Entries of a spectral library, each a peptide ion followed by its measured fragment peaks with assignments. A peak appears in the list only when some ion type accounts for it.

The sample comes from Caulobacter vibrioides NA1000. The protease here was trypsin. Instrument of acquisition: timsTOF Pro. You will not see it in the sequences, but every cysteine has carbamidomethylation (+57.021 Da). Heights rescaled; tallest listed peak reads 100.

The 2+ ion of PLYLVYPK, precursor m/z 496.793
244.162  14 (y2); 374.207  48 (b3); 376.221  24 (YLV internal); 390.235  5 (LYL internal); 407.228  59 (y3); 459.294  9 (a4); 487.291  32 (b4); 506.297  17 (y4);
558.363  6 (a5); 586.363  6 (b5); 619.386  20 (y5); 749.418  4 (b6); 782.447  100 (y6); 895.524  32 (y7); 992.581  18 (p)
Estimated confidence: 99%

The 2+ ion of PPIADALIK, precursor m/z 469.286
260.196  8 (y2); 371.194  21 (IADA internal); 420.762  55 (y8^2); 444.319  11 (y4); 559.343  7 (y5); 565.294  100 (b6); 581.327  22 (PIADAL internal); 630.381  52 (y6);
650.385  16 (a7); 678.379  84 (b7); 743.461  31 (y7); 840.514  75 (y8); 937.571  86 (p)
Estimated confidence: 90%

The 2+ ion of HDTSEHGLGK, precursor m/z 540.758
204.135  2 (y2); 253.091  4 (b2); 308.169  1 (HGL internal); 374.240  6 (y4); 511.299  3 (y5); 552.202  3 (b5-H2O); 570.217  7 (b5); 640.337  1 (y6);
707.275  5 (b6); 727.374  4 (y7); 746.280  1 (b7-H2O); 764.302  15 (b7); 810.409  1 (y8-H2O); 828.416  15 (y8); 849.384  3 (a8); 877.376  11 (b8);
926.423  4 (y9-NH3); 934.400  7 (b9); 943.445  17 (y9); 1080.505  100 (p)
Estimated confidence: 99%

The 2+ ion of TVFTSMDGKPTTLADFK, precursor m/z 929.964
294.180  56 (y2); 348.191  47 (b3); 409.206  36 (y3); 449.234  14 (b4); 480.243  23 (y4); 518.258  22 (b5-H2O); 593.321  20 (y5); 892.476  100 (y8);
967.452  32 (b9); 1020.574  15 (y9); 1077.602  18 (y10); 1078.602  21 (y10+i); 1410.681  28 (y13); 1511.737  42 (y14); 1658.801  86 (y15)
Estimated confidence: 99%

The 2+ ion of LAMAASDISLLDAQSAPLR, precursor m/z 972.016
316.168  56 (b3); 385.255  61 (y3); 456.290  27 (y4); 543.324  20 (y5); 660.303  74 (b7); 671.378  27 (y6); 742.415  48 (y7); 773.394  91 (b8);
857.445  100 (y8); 860.426  16 (b9); 962.993  45 (p-H2O^2); 1083.601  20 (y10); 1170.647  87 (y11); 1485.795  28 (y14)
Estimated confidence: 99%